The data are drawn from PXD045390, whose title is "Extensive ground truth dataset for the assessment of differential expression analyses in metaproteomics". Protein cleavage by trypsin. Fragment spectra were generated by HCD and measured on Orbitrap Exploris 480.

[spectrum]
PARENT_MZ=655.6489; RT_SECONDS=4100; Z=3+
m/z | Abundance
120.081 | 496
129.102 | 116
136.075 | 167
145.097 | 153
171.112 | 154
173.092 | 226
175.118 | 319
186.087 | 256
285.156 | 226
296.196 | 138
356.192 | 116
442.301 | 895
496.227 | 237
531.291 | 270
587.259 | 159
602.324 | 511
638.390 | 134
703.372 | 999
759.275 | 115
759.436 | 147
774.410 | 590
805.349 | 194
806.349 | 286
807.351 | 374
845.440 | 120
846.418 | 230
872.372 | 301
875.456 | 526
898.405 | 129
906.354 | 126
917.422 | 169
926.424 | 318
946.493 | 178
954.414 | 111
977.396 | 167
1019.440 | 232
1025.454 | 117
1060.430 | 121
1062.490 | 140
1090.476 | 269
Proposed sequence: IGN[+0.9840]GRDEEFATATAQVER (confidence 75%)
Annotated peaks: 120.081 is immonium F; 145.097 is internal AT-28; 171.112 is b2; 173.092 is internal AT; 175.118 is y1; 531.291 is y4; 587.259 is b11-18^2; 602.324 is y5; 703.372 is y6; 774.410 is y7; 872.372 is b8; 875.456 is y8; 917.422 is y17-18^2; 926.424 is y17^2; 946.493 is y9; 1019.440 is b9; 1090.476 is b10